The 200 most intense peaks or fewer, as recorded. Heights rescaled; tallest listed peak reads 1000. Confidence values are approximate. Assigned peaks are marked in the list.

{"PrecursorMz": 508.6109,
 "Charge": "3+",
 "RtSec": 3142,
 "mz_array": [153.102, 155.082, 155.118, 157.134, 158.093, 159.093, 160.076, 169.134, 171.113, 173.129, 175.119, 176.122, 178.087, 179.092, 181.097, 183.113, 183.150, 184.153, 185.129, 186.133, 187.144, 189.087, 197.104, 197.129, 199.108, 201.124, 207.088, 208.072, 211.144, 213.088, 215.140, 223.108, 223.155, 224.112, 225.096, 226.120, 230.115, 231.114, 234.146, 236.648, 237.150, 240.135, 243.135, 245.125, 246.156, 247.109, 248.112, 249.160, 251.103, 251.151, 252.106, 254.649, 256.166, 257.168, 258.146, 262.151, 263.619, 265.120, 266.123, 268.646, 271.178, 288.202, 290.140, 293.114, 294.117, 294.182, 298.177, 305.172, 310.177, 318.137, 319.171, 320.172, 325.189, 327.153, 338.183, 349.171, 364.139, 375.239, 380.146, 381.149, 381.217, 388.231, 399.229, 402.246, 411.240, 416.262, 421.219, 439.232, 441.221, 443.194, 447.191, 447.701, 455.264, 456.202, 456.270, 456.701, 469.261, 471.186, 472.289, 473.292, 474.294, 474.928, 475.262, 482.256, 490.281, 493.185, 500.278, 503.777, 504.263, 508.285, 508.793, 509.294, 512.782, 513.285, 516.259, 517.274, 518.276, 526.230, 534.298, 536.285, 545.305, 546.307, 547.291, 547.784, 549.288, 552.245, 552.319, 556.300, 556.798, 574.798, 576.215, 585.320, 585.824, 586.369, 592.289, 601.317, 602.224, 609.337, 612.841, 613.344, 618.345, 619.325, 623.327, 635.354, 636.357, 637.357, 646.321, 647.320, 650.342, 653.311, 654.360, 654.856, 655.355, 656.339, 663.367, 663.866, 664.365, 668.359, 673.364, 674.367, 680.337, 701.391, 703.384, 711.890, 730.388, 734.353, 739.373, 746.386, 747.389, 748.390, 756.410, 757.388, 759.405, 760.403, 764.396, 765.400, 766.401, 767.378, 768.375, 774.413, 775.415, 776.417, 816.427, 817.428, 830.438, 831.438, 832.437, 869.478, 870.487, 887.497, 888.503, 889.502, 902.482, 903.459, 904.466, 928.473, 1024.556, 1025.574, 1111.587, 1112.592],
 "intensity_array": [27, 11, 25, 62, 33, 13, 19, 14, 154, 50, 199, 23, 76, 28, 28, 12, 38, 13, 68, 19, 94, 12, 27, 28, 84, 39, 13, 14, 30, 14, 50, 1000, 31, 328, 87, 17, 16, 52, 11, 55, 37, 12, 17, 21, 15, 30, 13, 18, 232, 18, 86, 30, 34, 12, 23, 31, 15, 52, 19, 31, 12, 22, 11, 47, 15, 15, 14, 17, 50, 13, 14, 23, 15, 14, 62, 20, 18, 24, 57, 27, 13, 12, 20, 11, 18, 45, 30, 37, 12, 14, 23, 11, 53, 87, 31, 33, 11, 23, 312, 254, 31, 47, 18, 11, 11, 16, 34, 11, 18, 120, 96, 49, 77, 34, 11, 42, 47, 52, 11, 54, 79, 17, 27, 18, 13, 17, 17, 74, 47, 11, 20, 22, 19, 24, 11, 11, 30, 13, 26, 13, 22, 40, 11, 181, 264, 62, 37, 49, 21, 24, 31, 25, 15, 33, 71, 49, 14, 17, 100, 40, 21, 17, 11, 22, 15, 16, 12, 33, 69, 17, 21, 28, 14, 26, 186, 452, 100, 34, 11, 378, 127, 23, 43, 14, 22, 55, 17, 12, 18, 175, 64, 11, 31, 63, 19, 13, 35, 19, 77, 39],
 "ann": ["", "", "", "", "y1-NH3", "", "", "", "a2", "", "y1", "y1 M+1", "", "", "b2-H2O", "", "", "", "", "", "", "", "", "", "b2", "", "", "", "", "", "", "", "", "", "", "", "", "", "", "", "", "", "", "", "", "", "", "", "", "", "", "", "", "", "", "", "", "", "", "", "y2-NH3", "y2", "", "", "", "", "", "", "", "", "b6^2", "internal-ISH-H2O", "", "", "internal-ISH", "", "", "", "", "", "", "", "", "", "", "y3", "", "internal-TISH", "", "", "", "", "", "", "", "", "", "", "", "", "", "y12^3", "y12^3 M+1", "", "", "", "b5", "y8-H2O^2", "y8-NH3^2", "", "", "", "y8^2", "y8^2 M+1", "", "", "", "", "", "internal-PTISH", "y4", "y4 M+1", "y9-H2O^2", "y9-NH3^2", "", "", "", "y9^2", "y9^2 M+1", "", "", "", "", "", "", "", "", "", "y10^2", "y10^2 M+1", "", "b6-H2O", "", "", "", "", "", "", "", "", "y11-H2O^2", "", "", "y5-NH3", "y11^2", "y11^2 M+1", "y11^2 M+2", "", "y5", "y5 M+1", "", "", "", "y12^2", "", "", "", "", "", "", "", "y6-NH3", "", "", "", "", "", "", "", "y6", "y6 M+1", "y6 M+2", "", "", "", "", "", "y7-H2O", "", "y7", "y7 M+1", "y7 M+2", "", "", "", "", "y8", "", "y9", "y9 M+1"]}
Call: TPTISHITQEQIR, 99%
Modifications: none
Elemental formula: C65H110N20O22
Calculated monoisotopic mass: 1522.8104 Da
Error: +0.3 ppm
Cleavages seen: 12 of 12
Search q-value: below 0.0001
Order not fixed by the main ion series: none

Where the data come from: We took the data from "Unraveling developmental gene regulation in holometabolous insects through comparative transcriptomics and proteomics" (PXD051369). Organism(s): Bombyx mori. Peptides were produced with trypsin as the protease. Peptides were fragmented with HCD and the spectra were recorded on Orbitrap Exploris 480.